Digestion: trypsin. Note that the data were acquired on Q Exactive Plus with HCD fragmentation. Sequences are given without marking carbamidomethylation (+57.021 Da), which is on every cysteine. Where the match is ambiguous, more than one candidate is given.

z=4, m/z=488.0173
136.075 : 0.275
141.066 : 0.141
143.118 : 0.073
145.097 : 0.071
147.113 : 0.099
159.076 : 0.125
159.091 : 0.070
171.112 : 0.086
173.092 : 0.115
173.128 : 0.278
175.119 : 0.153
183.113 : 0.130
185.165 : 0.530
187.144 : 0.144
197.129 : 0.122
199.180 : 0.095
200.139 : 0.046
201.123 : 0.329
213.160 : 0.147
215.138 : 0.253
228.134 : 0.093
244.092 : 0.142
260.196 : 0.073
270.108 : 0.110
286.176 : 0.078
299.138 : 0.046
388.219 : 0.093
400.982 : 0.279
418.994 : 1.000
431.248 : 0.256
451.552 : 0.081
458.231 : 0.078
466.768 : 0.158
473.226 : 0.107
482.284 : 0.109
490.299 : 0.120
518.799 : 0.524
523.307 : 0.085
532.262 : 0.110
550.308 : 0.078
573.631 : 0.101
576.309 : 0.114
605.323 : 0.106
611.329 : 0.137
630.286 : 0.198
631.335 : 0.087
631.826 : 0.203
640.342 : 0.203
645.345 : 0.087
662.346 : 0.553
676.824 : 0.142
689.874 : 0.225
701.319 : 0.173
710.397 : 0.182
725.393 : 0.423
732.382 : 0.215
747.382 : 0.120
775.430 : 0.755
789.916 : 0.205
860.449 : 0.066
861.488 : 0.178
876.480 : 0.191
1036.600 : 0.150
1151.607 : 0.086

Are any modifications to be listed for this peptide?
Negative.

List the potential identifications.
1) VLGTEAVQDPTKVEAHVR, near certain

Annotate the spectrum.
175.119 (y1) | 482.284 (y4) | 611.329 (y5) | 710.397 (y6) | 1036.600 (y9) | 518.799 (y9++) | 1151.607 (y10) | 576.309 (y10++) | 640.342 (y11++) | 689.874 (y12++) | 725.393 (y13++) | 789.916 (y14++) | 213.160 (b2) | 631.335 (y11-H2O++) | 631.826 (y11-NH3++) | 860.449 (y16-NH3++) | 185.165 (a2)

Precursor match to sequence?
m/z calculated: 488.0167. Resulting error: +1.2 ppm.

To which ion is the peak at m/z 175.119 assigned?
m/z 175.119 is identified as y1, representing the last residue (R), charge 1+.

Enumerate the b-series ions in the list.
b2.

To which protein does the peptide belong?
U4/U6 small nuclear ribonucleoprotein Prp3 (PRPF3, O43395), residues 484 to 501.